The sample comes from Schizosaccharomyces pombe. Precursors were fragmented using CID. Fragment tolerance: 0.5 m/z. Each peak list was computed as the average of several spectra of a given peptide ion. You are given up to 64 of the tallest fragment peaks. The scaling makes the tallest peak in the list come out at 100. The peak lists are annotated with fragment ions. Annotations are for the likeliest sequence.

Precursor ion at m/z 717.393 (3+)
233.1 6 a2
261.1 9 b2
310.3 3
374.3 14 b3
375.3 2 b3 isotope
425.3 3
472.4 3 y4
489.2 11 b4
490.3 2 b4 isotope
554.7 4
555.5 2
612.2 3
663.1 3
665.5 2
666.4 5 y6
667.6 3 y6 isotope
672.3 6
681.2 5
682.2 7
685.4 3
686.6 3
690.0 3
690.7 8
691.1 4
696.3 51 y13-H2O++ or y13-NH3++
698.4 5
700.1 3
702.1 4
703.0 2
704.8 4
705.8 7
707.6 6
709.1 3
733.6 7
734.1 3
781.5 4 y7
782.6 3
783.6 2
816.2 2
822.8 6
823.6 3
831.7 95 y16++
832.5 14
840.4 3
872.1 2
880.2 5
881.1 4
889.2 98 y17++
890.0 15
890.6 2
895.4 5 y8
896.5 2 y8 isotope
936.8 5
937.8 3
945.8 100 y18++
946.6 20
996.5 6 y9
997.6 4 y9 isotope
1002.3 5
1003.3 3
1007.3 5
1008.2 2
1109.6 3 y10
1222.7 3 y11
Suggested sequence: M[Oxidation]LLDPVGSVLLTNDGHAILR
Conf.: confident, 99%
PTMs: oxidation on M1 | Theoretical neutral mass: 2149.1565 Da | Intensity explained: 67% | From protein: T-complex protein 1 subunit gamma (cct3, O74341) | Stretches of unproven order: M1-L2, P5-V9, G15-H16, A17-R20